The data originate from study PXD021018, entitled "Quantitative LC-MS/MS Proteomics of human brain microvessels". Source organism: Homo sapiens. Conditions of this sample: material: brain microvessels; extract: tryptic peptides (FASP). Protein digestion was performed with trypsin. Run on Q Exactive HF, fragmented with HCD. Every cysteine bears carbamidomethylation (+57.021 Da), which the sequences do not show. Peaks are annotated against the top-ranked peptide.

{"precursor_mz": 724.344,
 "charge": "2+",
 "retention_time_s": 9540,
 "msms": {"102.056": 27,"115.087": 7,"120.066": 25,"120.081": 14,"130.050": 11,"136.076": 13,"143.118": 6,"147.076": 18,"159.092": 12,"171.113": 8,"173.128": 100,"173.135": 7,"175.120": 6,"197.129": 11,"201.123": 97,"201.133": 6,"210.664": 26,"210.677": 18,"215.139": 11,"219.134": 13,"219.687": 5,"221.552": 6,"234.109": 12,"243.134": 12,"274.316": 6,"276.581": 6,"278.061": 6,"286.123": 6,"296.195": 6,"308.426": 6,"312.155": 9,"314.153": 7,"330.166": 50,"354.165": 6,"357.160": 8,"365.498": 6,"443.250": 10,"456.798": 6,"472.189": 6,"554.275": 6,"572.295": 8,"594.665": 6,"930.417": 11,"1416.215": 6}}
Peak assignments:
y_1 +T: 120.066
y_2 +V: 219.134
b_2 +SI: 201.123
b_3 +E: 330.166
b_4 +L: 443.250
b_5 +E: 572.295
b_8 +WDG: 930.417
y_1-H2O: 102.056
b_3-H2O: 312.155
a_2: 173.128
internal-AV-CO: 143.118
internal-AV: 171.113
internal-IE-CO: 215.139
internal-IE: 243.134
internal-GPM: 286.123
internal-GPMA: 357.160
imm. W: 159.092
Assignment: SIELEWDGPMAVT
Conf.: confident, 99%
PTMs: none
Theoretical neutral mass: 1446.6701 Da
Measured neutral mass: 1446.673 Da
Cleavage: one end was not made by the enzyme
Order not fixed by the main ion series: S1-I2, W6-G8, P9-A11